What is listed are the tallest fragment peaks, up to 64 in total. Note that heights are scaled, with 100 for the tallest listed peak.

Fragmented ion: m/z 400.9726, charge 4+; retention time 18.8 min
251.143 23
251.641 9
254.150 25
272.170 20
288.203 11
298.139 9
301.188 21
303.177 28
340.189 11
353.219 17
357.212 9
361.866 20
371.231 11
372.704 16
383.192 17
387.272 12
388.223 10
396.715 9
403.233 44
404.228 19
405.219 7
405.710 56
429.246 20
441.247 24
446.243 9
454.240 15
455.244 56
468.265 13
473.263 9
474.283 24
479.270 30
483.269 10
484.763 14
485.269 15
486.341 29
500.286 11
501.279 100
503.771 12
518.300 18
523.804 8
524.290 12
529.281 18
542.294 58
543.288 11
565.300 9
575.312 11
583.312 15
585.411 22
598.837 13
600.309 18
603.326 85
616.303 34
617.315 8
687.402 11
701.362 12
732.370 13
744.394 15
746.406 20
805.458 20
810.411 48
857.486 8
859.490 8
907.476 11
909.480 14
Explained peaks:
303.18  y2 +QR
404.23  y3 +T
501.28  y4 +P
251.14  y4^2
616.30  y5 +D
542.29  y9^2
361.87  y9^3
598.84  y10^2 +L
485.27  y12^3 +EK
405.22  b3 +FEK
518.30  b4 +L
744.39  b6 +PE
372.70  b6^2
857.49  b7 +L
429.25  b7^2
483.27  y4-H2O
484.76  y8-H2O^2
500.29  b4-H2O
396.72  precursor-NH3^4
340.19  internal LPE
353.22  internal EKL-H2O
357.21  internal LKD
371.23  internal EKL
583.31  internal PELKD
Proposed sequence: FEKLPELKDPTQR, very strong
Formula: C72H117N19O22 | Monoisotopic mass: 1599.8621 Da | Matched intensity: 38%

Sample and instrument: Sample origin: Myxococcus xanthus DK 1622. Sample details: strain: DK1622 background; material: cells. The enzyme used for digestion was trypsin. Precursors were fragmented using HCD; instrument: Orbitrap Exploris 480.